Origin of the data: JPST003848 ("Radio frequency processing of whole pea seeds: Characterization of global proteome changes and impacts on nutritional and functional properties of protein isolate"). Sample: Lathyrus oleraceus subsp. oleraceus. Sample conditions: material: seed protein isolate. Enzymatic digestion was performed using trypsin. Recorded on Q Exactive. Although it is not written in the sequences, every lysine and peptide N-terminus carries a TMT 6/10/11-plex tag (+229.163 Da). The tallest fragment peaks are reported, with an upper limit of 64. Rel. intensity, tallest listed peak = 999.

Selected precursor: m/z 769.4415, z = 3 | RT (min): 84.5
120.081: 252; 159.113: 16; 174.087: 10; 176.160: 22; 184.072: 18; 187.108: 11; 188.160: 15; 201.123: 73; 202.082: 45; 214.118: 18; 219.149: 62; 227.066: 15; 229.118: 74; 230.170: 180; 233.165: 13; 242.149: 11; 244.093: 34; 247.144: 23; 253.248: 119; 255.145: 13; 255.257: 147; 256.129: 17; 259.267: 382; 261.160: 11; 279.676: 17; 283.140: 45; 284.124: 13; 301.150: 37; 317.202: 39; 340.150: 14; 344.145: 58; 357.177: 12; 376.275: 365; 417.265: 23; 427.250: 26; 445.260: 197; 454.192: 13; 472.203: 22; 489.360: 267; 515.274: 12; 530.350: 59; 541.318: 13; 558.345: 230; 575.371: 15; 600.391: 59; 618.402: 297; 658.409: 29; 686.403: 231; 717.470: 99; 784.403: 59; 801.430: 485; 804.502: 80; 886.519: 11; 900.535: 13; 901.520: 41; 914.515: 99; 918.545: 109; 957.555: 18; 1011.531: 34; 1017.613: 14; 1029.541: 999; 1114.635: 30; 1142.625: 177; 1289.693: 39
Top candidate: SQLQDLDIFVNSVEIK (99%)
PTMs: only the fixed ones | Formula: C98[13C]8H174N22[15N]2O32 | Precursor mass error: +4.0 ppm | Matched intensity: 86% | Backbone bonds with an ion: 15 of 15 | Source protein: Cupin type-1 domain-containing protein (KIW84_056028, A0A9D4X1R0) | Taxon: Pisum sativum | Measured neutral mass: 2305.303 Da | Termini: one end was not made by the enzyme
Explained peaks: {"imm F": 120.081, "internal SV-CO": 159.113, "internal NS-CO": 174.087, "internal NS-H2O": 184.072, "internal SV": 187.108, "internal DL-CO": 201.123, "internal NS": 202.082, "internal VN": 214.118, "internal FV-CO": 219.149, "internal DL": 229.118, "tag ion": 230.170, "internal IF-CO": 233.165, "internal QL": 242.149, "internal QD": 244.093, "internal FV": 247.144, "internal IF": 261.160, "internal VNS-H2O": 283.140, "internal VNS": 301.150, "b1+": 317.202, "internal DLD": 344.145, "internal LQD": 357.177, "y1+": 376.275, "a2+": 417.265, "b2-H2O+": 427.250, "b2+": 445.260, "internal QDLD": 472.203, "y2+": 489.360, "a3+": 530.350, "b3-NH3+": 541.318, "b3+": 558.345, "y3-H2O+": 600.391, "y3+": 618.402, "a4+": 658.409, "b4+": 686.403, "y4+": 717.470, "b5-NH3+": 784.403, "b5+": 801.430, "y5+": 804.502, "a6+": 886.519, "y6-H2O+": 900.535, "y6-NH3+": 901.520, "b6+": 914.515, "y6+": 918.545, "b7-H2O+": 1011.531, "y7+": 1017.613, "b7+": 1029.541, "a8+": 1114.635, "b8+": 1142.625, "b9+": 1289.693}